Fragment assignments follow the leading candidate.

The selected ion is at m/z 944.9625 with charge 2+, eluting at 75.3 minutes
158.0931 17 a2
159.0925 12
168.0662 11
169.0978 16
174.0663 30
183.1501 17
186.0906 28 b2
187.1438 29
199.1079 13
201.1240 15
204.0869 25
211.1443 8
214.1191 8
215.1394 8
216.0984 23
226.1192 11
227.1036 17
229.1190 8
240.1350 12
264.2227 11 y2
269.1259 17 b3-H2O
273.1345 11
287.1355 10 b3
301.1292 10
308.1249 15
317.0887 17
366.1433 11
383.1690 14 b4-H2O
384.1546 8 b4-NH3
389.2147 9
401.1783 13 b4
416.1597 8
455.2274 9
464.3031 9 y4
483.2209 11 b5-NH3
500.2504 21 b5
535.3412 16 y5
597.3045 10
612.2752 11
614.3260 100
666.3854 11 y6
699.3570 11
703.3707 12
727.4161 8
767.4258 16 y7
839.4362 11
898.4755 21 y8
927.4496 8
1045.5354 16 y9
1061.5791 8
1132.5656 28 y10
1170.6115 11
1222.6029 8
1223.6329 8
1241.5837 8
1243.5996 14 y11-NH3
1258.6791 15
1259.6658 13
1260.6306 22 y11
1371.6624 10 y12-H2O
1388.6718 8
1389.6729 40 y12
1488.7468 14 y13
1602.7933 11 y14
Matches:
1) NATNVEQSFMTMAAEIK(+4) [99%]
Elemental formula: C79H125[2H]4N21O28S2; Calculated monoisotopic mass: 1887.9008 Da; Share of listed intensity explained: 38%; Measured neutral mass: 1887.910 Da

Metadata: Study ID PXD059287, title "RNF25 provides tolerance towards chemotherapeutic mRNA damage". Sample source (organism): Homo sapiens. Sample conditions: strain: HAP1; material: cells; dose: 5 µM; time: 4 hours; extract: diGly (ubiquitin remnant) peptide enrichment. Proteins were proteolysed with trypsin. Fragmentation was carried out by HCD, with Q Exactive Plus as the instrument.